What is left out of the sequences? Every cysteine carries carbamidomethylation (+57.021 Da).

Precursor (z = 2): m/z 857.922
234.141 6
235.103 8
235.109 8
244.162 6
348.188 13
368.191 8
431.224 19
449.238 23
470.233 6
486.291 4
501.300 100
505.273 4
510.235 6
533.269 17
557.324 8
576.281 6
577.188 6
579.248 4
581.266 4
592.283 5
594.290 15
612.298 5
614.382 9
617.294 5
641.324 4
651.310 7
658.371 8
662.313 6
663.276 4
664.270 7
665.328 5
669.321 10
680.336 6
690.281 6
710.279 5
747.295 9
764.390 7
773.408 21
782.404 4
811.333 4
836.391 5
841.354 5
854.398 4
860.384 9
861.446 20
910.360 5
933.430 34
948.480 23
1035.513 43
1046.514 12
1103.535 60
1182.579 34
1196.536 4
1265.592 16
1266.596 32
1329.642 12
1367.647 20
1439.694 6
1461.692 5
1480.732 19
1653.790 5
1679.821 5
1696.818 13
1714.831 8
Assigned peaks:
244.162,y2
486.291,y4
557.324,y5
658.371,y6
773.408,y7
933.430,y8
1046.514,y9
1103.535,y10
1266.596,y11
1367.647,y12
1480.732,y13
235.109,b2
348.188,b3
449.238,b4
612.298,b5
669.321,b6
782.404,b7
431.224,b4-H2O
594.290,b5-H2O
651.310,b6-H2O
764.390,b7-H2O
641.324,a6
1714.831,p
ID: SFLTYGLCDTAEIPK (confident)
Monoisotopic mass: 1713.8284 Da | Share of listed intensity explained: 43% | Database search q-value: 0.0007
Likely co-fragmented peptide: AVSQFFSSSCIPGISK, charge 2, m/z 857.93; its peaks: y2 234.141, y5 501.300, b5 533.269, y6 614.382, b6 680.336, b8 854.398, y8 861.446, y9 948.480, y10 1035.513, y11 1182.579, y12 1329.642

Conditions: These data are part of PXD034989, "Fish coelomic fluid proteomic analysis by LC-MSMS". The protease used was trypsin. What were the spectra measured on? timsTOF Pro.